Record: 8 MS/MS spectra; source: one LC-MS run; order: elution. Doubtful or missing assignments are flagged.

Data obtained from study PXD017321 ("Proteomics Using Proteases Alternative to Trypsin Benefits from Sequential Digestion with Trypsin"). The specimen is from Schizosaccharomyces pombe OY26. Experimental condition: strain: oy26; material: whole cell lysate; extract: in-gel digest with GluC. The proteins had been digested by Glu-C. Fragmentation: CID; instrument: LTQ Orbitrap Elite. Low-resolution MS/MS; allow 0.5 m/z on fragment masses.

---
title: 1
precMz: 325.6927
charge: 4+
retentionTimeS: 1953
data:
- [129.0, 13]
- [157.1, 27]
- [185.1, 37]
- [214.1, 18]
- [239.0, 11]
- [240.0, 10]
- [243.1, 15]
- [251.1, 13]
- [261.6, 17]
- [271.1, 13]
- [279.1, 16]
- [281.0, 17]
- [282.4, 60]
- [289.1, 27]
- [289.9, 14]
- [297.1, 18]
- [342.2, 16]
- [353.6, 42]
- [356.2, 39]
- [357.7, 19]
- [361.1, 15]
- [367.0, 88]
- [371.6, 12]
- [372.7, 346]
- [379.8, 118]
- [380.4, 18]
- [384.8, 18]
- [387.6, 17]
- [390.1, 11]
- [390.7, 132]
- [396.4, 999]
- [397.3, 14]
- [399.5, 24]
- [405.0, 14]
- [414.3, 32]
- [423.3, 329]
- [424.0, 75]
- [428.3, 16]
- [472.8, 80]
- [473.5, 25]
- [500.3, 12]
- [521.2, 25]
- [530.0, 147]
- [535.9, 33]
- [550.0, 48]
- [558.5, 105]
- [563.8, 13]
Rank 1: IAGNVSARKRVE, fairly confident
Chemical formula: C54H98N20O17; Precursor error: -0.1 ppm; Cleavages seen: 6 of 11; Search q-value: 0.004; Observed mass: 1298.742 Da; Residues the ladder does not order: A7-E12
Peak labels:
  379.8 y6++
  423.3 y7++
  472.8 y8++
  530.0 y9++
  558.5 y10++
  372.7 y10+++
  396.4 y11+++
  185.1 b2
  356.2 b4
  414.3 y7-H2O++
  157.1 a2
  367.0 y10-H2O+++ or y10-NH3+++

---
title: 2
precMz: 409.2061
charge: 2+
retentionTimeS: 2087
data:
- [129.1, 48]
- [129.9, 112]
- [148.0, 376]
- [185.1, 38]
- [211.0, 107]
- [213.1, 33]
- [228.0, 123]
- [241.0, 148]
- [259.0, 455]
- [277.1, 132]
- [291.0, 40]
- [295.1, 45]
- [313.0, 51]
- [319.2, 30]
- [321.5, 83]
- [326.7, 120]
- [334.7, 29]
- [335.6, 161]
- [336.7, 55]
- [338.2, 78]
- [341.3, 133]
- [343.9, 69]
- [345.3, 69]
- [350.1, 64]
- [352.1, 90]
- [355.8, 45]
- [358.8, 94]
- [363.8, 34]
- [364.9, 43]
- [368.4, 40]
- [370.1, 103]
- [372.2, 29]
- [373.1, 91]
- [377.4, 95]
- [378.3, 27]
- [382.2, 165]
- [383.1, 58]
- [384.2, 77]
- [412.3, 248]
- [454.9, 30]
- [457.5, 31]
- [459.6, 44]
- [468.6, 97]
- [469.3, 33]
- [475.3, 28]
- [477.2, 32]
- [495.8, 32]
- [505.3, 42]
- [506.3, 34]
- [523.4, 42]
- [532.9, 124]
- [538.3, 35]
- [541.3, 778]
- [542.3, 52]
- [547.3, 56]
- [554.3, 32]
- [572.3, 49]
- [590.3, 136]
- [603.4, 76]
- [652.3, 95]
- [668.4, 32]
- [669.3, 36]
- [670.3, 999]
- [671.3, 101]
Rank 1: ARIAEEE, fairly confident
Chemical formula: C33H56N10O14; Precursor error: -0.1 ppm; Cleavages seen: 5 of 6; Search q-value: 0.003; Observed mass: 816.398 Da; Residues the ladder does not order: A1-R2
Peak labels:
  148.0 y1
  277.1 y2
  477.2 y4
  590.3 y5
  228.0 b2
  341.3 b3
  412.3 b4
  541.3 b5
  670.3 b6
  572.3 y5-H2O
  652.3 b6-H2O
  384.2 a4
  542.3 b5 iso1
  671.3 b6 iso1

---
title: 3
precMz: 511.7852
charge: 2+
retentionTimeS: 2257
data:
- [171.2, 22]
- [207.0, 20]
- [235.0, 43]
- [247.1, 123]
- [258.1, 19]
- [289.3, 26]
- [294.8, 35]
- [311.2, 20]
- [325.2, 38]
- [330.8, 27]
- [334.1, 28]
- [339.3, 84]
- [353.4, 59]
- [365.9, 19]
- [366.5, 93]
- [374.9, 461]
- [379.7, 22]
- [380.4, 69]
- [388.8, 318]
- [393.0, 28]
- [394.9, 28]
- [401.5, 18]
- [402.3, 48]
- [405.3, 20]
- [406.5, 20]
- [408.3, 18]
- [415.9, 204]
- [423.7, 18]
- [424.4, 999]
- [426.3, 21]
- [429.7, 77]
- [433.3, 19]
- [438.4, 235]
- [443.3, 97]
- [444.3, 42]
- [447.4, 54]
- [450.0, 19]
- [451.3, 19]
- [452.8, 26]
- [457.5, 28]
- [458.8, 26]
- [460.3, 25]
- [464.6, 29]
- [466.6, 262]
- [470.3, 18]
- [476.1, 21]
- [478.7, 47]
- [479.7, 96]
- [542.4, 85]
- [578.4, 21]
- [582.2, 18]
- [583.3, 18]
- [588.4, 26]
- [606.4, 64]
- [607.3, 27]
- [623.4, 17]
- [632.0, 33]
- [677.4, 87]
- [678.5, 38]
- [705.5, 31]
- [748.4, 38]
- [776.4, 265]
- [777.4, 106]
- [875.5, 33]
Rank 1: RTGKYAVVE, fairly confident
Chemical formula: C45H75N13O14; Precursor error: +0.2 ppm; Cleavages seen: 5 of 8; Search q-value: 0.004; Observed mass: 1021.556 Da; Residues the ladder does not order: R1-K4
Peak labels:
  247.1 y2
  443.3 b4
  606.4 b5
  677.4 b6
  339.3 b6++
  776.4 b7
  388.8 b7++
  875.5 b8
  438.4 b8++
  426.3 b4-NH3
  588.4 b5-H2O
  607.3 b5 iso1
  678.5 b6 iso1
  777.4 b7 iso1

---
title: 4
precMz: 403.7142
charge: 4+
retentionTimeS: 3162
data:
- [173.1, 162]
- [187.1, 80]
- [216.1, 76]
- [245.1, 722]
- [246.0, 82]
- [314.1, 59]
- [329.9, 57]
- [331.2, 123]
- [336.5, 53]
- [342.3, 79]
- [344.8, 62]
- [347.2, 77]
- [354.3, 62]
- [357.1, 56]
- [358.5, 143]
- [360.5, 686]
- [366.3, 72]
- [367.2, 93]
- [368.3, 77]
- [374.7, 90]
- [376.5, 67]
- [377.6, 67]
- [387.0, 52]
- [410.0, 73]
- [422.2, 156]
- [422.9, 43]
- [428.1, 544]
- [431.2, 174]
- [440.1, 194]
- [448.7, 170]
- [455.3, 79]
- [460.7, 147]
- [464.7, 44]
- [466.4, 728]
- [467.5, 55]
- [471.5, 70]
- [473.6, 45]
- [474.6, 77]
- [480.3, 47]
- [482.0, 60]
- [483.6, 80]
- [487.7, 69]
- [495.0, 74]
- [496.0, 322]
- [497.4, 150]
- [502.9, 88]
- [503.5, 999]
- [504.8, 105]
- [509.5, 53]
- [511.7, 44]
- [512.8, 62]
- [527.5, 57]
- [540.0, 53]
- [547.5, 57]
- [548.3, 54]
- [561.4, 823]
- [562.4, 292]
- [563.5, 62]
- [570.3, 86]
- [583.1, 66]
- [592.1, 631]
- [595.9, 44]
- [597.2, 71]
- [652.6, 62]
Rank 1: unknown
Observed mass: 1610.828 Da

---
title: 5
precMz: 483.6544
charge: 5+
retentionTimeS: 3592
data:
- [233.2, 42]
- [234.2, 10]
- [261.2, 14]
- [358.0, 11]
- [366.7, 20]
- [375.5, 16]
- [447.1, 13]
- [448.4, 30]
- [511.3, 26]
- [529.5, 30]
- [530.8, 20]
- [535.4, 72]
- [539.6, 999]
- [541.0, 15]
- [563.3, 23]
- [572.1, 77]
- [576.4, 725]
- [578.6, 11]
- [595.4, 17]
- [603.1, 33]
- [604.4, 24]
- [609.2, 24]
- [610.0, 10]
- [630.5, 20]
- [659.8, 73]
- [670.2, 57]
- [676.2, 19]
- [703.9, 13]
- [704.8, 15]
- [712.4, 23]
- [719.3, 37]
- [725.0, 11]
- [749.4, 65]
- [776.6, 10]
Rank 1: LFIC[Carbamidomethyl]TRRAANNMAYQKLSKE, fairly confident
Chemical formula: C104H172N32O30S2; Precursor error: -0.1 ppm; Cleavages seen: 2 of 19; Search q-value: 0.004; Observed mass: 2413.236 Da; Residues the ladder does not order: L1-A13, Y14-Q15, K16-E20
Peak labels:
  604.4 y5
  448.4 y7++
  233.2 a2

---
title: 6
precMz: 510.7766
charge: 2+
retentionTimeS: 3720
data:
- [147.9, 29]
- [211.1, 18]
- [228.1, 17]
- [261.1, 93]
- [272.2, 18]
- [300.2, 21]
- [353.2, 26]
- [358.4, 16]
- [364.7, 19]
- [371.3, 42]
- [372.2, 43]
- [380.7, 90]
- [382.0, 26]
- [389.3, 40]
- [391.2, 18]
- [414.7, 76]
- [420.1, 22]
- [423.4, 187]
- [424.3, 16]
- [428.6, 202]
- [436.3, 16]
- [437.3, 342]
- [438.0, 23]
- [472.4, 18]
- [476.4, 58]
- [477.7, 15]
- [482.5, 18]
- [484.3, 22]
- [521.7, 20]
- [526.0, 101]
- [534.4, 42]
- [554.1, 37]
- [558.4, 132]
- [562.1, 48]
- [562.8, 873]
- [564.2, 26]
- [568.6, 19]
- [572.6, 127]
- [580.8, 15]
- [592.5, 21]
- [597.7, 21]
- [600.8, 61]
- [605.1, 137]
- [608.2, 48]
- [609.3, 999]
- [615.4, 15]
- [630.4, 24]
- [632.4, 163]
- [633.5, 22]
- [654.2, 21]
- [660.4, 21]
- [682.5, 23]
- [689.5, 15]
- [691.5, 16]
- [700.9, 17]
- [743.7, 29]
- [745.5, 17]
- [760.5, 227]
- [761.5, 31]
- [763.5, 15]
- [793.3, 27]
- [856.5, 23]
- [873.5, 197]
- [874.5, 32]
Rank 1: ARYLQQLE, fairly confident
Chemical formula: C45H73N13O14; Precursor error: -1.3 ppm; Cleavages seen: 4 of 7; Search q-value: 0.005; Observed mass: 1019.539 Da; Residues the ladder does not order: A1-Y3, L4-Q5
Peak labels:
  261.1 y2
  389.3 y3
  630.4 y5
  632.4 b5
  760.5 b6
  380.7 b6++
  873.5 b7
  437.3 b7++
  371.3 y3-H2O
  372.2 y3-NH3
  856.5 b7-NH3
  476.4 a4
  633.5 b5 iso1
  761.5 b6 iso1
  874.5 b7 iso1

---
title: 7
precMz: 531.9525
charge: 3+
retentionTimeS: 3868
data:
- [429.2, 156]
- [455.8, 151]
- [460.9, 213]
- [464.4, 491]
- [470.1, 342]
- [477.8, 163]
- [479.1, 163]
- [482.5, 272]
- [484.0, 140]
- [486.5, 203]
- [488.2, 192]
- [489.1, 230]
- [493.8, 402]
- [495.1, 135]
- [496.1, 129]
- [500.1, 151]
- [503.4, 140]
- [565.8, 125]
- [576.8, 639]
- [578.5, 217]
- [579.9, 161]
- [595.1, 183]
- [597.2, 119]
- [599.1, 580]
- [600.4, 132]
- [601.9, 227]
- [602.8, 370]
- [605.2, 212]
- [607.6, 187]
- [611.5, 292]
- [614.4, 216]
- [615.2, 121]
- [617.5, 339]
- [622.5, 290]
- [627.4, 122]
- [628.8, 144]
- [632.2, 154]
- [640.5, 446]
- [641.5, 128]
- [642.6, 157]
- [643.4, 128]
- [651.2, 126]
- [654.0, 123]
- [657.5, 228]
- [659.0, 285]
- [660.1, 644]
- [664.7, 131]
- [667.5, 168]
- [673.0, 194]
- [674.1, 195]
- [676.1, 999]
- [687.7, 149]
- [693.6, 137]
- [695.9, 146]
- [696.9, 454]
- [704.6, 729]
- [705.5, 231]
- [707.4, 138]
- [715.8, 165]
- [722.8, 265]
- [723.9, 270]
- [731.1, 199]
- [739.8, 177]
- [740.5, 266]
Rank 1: unknown
Observed mass: 1592.836 Da

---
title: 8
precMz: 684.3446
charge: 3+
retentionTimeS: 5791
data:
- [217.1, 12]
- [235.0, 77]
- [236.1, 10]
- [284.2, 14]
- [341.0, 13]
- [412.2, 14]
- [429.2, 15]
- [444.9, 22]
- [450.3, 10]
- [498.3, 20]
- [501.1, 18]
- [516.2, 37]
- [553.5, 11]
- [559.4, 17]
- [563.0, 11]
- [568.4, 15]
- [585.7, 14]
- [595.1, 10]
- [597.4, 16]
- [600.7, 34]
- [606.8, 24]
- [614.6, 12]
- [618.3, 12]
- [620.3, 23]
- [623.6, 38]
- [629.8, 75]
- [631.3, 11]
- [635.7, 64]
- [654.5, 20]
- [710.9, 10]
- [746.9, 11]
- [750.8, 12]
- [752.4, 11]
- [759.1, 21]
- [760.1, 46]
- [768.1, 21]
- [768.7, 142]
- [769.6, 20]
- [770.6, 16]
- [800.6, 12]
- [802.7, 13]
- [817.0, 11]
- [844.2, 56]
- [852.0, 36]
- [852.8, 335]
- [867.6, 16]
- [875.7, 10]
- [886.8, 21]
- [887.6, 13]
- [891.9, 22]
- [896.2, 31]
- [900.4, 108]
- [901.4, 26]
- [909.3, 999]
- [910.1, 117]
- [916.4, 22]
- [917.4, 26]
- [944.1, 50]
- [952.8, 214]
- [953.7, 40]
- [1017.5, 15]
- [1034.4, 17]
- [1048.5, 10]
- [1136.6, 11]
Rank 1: unidentified
Observed mass: 2050.012 Da